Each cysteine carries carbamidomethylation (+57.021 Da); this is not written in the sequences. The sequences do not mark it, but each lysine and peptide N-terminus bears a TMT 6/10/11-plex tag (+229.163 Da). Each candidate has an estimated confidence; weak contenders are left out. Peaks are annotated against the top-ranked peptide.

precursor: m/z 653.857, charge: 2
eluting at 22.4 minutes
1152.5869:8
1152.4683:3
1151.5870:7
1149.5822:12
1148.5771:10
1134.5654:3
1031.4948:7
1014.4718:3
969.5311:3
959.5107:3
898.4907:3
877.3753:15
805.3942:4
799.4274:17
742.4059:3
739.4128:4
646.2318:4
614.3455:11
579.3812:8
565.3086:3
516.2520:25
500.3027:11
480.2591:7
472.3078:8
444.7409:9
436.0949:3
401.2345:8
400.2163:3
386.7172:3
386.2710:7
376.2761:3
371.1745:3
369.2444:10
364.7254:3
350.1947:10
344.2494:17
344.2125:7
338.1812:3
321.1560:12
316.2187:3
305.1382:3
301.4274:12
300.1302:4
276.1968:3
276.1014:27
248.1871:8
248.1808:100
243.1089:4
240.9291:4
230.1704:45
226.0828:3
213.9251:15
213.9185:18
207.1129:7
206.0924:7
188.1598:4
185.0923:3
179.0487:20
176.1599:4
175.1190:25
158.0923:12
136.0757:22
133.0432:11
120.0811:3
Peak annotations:
m/z 175.1190: y1 +R
m/z 338.1812: y2 +Y
m/z 565.3086: y5 +GVA
m/z 344.2125: b1 +N
m/z 401.2345: b2 +G
m/z 500.3027: b3 +V
m/z 614.3455: b4 +N
m/z 742.4059: b5 +Q
m/z 799.4274: b6 +G
m/z 898.4907: b7 +V
m/z 969.5311: b8 +A
m/z 158.0923: y1-17
m/z 321.1560: y2-17
m/z 316.2187: a1
m/z 472.3078: a3
m/z 300.1302: NQG internal
m/z 136.0757: imm(Y)
m/z 230.1704: tag ion
Top candidate: NGVNQGVAYR, 0.99
PTMs: only the fixed ones | Chemical formula: C53[13C]4H92N17[15N]O17 | Cleavages seen: 9 of 9 | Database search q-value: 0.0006 | Protein match: Set1/Ash2 histone methyltransferase complex subunit ASH2 (Ash2l, Q91X20) | Species: Mus musculus

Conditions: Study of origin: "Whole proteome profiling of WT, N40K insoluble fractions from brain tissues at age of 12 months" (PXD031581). The material is from Mus musculus. enzyme=trypsin. Mass spectrometer Q Exactive HF, fragmentation HCD.